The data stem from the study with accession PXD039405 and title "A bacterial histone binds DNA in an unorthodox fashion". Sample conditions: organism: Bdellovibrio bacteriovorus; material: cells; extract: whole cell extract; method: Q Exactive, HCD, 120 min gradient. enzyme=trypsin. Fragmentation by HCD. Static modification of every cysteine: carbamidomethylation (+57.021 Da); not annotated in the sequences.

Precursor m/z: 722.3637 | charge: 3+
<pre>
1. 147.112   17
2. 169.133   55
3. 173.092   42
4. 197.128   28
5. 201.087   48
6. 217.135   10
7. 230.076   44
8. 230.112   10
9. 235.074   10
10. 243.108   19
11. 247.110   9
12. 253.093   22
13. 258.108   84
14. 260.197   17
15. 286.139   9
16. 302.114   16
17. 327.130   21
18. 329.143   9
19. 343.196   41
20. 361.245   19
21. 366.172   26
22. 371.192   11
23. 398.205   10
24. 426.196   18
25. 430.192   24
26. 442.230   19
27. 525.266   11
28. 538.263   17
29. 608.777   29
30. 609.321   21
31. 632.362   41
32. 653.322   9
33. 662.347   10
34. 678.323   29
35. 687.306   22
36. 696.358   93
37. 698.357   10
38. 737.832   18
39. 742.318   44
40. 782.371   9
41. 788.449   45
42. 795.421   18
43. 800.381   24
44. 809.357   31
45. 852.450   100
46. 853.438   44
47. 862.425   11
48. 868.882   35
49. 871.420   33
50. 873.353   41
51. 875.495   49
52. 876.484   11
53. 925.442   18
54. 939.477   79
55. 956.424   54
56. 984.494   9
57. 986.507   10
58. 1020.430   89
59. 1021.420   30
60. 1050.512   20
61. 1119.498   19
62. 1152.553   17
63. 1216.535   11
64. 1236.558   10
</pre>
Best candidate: AEGLATQEALNQSGVSTM[Oxidation]TLK
Assignment confidence: 99%
Molecular formula: C89H153N25O35S | Error: +0.5 ppm | Bond coverage: 15 of 20 | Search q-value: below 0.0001 | Organism: Bdellovibrio bacteriovorus | Measured neutral mass: 2164.069 Da | Residues the ladder does not order: A1-E2, T6-E8, N11-Q12, T17-M18
Peak labels:
m/z 147.11: y1
m/z 173.09: a2
m/z 201.09: b2
m/z 230.11: a3
m/z 243.11: int NQ
m/z 258.11: b3
m/z 260.20: y2
m/z 329.14: int QEA
m/z 343.20: a4
m/z 361.25: y3
m/z 371.19: b4
m/z 430.19: int ATQE
m/z 442.23: b5
m/z 525.27: b6-H2O
m/z 609.32: y5
m/z 632.36: y6-CH4SO
m/z 653.32: b7-H2O
m/z 696.36: y6
m/z 782.37: b8-H2O
m/z 788.45: y8-CH4SO
m/z 795.42: y7
m/z 800.38: b8
m/z 852.45: y8
m/z 853.44: y16-H2O 2+
m/z 862.43: y16 2+
m/z 871.42: b9
m/z 939.48: y9
m/z 984.49: b10
m/z 1050.51: y10-NH3